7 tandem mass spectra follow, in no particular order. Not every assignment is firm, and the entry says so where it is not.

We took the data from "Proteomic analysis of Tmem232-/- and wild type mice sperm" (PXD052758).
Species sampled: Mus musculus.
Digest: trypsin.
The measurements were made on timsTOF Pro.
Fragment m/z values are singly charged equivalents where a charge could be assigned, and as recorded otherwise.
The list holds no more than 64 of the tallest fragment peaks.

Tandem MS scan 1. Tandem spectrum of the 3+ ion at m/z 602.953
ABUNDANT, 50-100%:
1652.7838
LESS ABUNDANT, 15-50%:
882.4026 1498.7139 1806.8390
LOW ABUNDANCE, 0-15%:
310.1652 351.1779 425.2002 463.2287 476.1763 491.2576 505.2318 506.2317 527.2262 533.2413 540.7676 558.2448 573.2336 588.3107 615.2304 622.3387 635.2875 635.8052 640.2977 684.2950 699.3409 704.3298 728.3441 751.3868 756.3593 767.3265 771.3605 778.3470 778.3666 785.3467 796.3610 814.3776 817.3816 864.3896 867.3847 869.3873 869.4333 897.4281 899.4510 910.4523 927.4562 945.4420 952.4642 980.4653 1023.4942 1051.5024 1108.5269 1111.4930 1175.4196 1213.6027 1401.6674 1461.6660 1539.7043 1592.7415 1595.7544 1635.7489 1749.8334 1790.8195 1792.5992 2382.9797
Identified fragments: -
Assignment: none found
Measured neutral mass: 1805.837 Da

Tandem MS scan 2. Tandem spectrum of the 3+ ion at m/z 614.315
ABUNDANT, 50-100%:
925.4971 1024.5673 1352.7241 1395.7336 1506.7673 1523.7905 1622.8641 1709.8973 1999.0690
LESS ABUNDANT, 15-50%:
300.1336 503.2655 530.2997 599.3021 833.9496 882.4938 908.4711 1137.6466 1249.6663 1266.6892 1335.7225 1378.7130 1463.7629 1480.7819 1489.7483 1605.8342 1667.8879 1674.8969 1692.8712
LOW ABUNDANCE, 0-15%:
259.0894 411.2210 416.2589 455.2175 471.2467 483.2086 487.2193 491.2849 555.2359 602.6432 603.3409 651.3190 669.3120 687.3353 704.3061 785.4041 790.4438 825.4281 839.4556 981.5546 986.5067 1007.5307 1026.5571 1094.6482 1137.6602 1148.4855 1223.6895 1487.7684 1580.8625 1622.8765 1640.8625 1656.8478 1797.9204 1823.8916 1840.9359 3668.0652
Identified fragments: y3 416.2589; y4 530.2997; y7 925.4971; y8 1024.5673; y9 1137.6466; y10 1266.6892; y11 1395.7336; y12 1523.7905; y13 1622.8641; y14 1709.8973; y6-NH3 2+ 411.2210; y7-NH3 908.4711; y8-NH3 1007.5307; y10-NH3 1249.6663; y11-NH3 1378.7130; y12-NH3 1506.7673; y13-NH3 1605.8342; y14-NH3 1692.8712; b3-H2O 300.1336; prec 1840.9359; internal-EEIV 471.2467
Assignment: MSVQEEIVSK[+43.0058]HNQLR - probable, 90%
Calculated monoisotopic mass: 1839.9261 Da; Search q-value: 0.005; Organism: Mus musculus; Measured neutral mass: 1839.923 Da

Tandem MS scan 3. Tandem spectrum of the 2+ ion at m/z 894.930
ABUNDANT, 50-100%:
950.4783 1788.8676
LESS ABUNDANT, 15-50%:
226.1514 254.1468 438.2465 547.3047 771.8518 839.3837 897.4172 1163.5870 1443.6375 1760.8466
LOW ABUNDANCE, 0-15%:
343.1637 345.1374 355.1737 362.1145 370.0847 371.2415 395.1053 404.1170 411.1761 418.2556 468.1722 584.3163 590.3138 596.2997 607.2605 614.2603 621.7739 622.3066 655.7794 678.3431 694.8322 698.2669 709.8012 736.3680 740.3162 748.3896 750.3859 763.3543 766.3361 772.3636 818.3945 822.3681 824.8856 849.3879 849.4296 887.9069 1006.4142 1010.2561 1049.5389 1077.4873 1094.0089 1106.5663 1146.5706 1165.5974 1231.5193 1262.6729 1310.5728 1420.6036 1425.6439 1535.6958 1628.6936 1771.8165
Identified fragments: y5 547.3047; y14 1535.6958; b2 254.1468; b5 596.2997; b7 839.3837; y13-H2O 2+ 709.8012; b7-NH3 822.3681; a2 226.1514
Assignment: [+26.0157]-VQVQDNEGC[+57.0215]SVEATVK - uncertain, 40%
Measured neutral mass: 1787.845 Da

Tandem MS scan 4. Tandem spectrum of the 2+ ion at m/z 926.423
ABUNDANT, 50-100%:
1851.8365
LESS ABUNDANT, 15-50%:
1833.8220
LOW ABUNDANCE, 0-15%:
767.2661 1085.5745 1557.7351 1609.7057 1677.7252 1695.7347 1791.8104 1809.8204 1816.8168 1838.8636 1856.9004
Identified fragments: y9 1085.5745; y13 1609.7057; b6 767.2661; b14 1677.7252; prec 1851.8365
Assignment: LEEEEDRGQQLQAER + a sodium ion in place of a proton (+21.982 Da) (site open) - uncertain, 40%
Measured neutral mass: 1850.831 Da

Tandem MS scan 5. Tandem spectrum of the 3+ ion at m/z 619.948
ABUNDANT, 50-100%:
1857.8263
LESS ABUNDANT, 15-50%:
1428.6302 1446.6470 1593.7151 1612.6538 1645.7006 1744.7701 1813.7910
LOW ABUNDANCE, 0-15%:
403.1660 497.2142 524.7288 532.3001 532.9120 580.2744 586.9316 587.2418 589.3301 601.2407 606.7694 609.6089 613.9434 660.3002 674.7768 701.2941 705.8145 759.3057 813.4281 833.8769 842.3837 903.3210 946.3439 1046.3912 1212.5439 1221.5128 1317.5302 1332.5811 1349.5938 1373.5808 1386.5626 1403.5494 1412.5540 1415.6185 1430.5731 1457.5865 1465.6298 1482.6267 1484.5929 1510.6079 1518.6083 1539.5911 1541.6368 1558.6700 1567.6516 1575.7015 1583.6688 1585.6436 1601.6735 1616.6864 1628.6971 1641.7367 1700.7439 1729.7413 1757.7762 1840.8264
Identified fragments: y5 532.3001; y6 589.3301; y8 813.4281; y11 1212.5439; y11 2+ 606.7694; y12 1349.5938; y13 1446.6470; y14 1593.7151; b7 946.3439; b13 1484.5929; b14 1612.6538; y10-NH3 2+ 524.7288; y12-NH3 1332.5811; y13-H2O 1428.6302; y14-H2O 1575.7015; prec-H2O 3+ 613.9434; prec 1857.8263
Assignment: TYFPHFDVSHGSAQVK, carrying a potassium ion in place of a proton (+37.956 Da) at an undetermined site - probable, 90%
Measured neutral mass: 1856.822 Da

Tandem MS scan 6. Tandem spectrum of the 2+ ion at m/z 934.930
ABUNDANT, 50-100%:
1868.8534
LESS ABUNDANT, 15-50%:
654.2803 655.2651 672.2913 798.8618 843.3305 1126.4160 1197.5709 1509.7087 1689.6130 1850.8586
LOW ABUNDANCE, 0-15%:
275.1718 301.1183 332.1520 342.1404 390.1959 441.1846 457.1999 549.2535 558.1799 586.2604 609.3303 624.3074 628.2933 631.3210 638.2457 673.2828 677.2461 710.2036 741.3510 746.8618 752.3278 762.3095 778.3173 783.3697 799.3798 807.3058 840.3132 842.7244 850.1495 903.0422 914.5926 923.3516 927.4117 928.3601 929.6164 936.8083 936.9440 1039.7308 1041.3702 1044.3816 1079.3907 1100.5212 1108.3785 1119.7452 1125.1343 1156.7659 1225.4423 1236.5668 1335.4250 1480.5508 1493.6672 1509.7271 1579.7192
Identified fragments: y2 275.1718; y3 390.1959; y10 1100.5212; y11 1197.5709; y14 1509.7087; y15 2+ 798.8618; b5 457.1999; b7 672.2913; y5-NH3 673.2828; y15-NH3 1579.7192; b4-H2O 342.1404; b7-H2O 654.2803; b7-NH3 655.2651; b8-NH3 752.3278; prec 1868.8534
Assignment: GSQSPQSPPGAQGNWN[+0.9840]QK - favoured, 80%; alternatively GSQSPQSPPGAQGN[+0.9840]WNQK - outside chance, 5%
Too few site-determining ions to place the modification firmly.
Organism: Mus musculus; Measured neutral mass: 1867.845 Da

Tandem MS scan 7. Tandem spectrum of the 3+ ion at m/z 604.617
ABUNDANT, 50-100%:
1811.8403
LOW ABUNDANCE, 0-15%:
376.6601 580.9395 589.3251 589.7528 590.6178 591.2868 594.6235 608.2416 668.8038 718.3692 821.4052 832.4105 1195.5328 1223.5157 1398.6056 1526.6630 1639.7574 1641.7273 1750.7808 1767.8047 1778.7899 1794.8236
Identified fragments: y5 589.3251; y6 718.3692; y7 832.4105; y12 1398.6056; y13 1526.6630; y14 1639.7574; y15 3+ 580.9395; b11 1223.5157; prec 1811.8403
Assignment: ATLQAEQLSNELATER with a calcium ion in place of two protons (+37.947 Da) (unlocalised) - uncertain, 40%
Measured neutral mass: 1810.829 Da